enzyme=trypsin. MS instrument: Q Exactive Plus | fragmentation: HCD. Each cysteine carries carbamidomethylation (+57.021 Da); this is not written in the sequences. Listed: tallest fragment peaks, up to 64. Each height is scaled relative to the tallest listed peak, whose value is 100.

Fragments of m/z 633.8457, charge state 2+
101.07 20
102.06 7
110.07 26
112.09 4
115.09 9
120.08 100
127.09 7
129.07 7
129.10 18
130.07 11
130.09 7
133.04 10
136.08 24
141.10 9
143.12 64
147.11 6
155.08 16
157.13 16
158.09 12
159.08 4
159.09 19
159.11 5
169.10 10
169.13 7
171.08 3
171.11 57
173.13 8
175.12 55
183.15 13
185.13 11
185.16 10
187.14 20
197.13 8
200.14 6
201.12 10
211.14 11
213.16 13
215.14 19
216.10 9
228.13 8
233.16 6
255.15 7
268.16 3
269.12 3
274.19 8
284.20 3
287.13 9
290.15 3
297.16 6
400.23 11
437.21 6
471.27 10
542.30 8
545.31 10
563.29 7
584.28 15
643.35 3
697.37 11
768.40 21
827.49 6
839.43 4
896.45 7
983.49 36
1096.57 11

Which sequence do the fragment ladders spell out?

The precursor appears at m/z 633.8457 with charge 2+; its neutral mass is 1265.677 Da.

From a start of water plus a proton (19.018), the y ions read from the C-terminal end:
y1 175.12: +156.10 = R
y2 290.15: +115.03 = D
y3 437.21: +147.06 = F
y4 584.28: +147.07 = F
y5 697.37: +113.09 = L/I
y6 768.40: +71.03 = A
y7 896.45: +128.05 = Q
y8 983.49: +87.04 = S
y9 1096.57: +113.08 = L/I
Intact peptide (MH+) less the final y ion: 170.11 = a gap consistent with A + V, or G + L/I

b series | from N-terminus | start H+ (1.007):
b2 171.11: +170.10 = a gap consistent with A + V, or G + L/I
b3 284.20: +113.09 = L/I

Combined: [gap 170.10]LSQALFFDR. These steps give only the mass of each gap. I and L are not distinguished.

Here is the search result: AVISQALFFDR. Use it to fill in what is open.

AV weighs 170.106, for the gap of 170.10.
The peptide's calculated mass is 1265.677 Da.

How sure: very strong
Peak identities: 120.08 -> immonium F | 143.12 -> a2 | 171.11 -> b2 | 175.12 -> y1 | 983.49 -> y8 | 768.40 -> y6 | 101.07 -> immonium Q | 157.13 -> int. AL-28 | 584.28 -> y4 | 213.16 -> int. VI | 158.09 -> y1-17 | 185.13 -> int. AL | 697.37 -> y5 | 1096.57 -> y9 | 201.12 -> int. IS | 185.16 -> int. VI-28 | 216.10 -> int. SQ | 287.13 -> int. SQA | 173.13 -> int. IS-28 | 896.45 -> y7 | 437.21 -> y3 | 112.09 -> immonium R-17 | 269.12 -> int. SQA-18 | 284.20 -> b3 | 290.15 -> y2